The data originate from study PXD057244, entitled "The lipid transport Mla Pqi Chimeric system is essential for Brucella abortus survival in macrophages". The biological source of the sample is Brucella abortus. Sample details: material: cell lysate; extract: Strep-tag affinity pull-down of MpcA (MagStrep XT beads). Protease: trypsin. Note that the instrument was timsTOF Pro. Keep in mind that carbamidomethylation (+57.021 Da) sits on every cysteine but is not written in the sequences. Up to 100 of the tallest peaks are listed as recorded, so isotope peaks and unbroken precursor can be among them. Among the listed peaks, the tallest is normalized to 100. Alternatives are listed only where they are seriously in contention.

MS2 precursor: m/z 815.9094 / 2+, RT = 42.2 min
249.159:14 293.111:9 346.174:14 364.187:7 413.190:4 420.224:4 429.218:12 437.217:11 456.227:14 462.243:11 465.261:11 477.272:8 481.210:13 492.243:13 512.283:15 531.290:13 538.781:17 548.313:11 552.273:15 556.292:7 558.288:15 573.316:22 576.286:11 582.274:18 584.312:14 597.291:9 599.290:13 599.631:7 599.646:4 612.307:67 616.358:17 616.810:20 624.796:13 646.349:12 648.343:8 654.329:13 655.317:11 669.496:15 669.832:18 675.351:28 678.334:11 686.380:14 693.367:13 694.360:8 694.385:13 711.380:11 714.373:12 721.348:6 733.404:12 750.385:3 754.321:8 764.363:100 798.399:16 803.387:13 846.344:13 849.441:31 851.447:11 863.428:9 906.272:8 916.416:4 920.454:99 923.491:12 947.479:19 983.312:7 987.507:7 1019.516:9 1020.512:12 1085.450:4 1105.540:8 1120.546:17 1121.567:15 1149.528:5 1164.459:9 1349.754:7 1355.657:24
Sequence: LYSFTVGVPTEDFR 99%
Modified residues: none; Calculated monoisotopic mass: 1629.8039 Da; Mass error: +0.2 ppm; Backbone bonds with an ion: 6 of 13; Protein: Leu/Ile/Val-binding protein homolog 5 (BruAb2_1129, Q576D4); Species: Brucella abortus; Measured neutral mass: 1629.804 Da
Peak labels: 437.217 y3, 764.363 y6, 863.428 y7, 920.454 y8, 1019.516 y9, 364.187 b3, 612.307 b5, 711.380 b6, 552.273 y10-NH3++, 346.174 b3-H2O, 693.367 b6-H2O, 750.385 b7-H2O, 849.441 b8-H2O, 249.159 a2, 584.312 a5, 1020.512 y9 M+1